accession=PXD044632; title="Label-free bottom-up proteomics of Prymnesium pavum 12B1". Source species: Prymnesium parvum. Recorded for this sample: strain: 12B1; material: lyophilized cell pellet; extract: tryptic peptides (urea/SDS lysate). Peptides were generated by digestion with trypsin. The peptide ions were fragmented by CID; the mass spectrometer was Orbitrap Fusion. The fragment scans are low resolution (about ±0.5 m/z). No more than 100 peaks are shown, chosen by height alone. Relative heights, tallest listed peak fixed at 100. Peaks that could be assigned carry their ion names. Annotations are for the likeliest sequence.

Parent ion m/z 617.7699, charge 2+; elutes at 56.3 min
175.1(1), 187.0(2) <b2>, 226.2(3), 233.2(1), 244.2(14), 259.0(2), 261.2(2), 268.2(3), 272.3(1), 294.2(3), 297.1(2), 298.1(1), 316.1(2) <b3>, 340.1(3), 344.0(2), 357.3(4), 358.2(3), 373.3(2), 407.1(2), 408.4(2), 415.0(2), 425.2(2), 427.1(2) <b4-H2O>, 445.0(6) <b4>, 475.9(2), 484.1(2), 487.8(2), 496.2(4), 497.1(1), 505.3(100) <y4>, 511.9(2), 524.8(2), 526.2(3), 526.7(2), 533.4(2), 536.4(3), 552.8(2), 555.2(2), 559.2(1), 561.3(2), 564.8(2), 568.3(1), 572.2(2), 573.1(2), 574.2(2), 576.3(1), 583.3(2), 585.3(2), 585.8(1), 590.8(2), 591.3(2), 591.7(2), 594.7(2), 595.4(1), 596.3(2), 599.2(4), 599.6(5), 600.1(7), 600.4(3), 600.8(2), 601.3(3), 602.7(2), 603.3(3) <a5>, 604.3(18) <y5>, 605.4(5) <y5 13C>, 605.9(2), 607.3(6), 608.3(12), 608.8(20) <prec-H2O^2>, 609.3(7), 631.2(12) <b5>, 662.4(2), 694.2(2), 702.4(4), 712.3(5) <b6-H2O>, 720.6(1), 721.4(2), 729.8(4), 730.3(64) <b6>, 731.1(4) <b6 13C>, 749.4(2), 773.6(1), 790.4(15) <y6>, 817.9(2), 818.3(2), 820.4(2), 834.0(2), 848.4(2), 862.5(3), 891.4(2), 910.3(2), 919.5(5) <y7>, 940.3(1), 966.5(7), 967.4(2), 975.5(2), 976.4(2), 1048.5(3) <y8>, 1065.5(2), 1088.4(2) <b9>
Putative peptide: GEEEWVPC(+57.02)TK
Certainty: secure, 99%
Molecular formula: C53H79N13O19S
Error: -6.8 ppm
Bond coverage: 6 of 9
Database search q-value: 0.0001
Observed mass: 1233.525 Da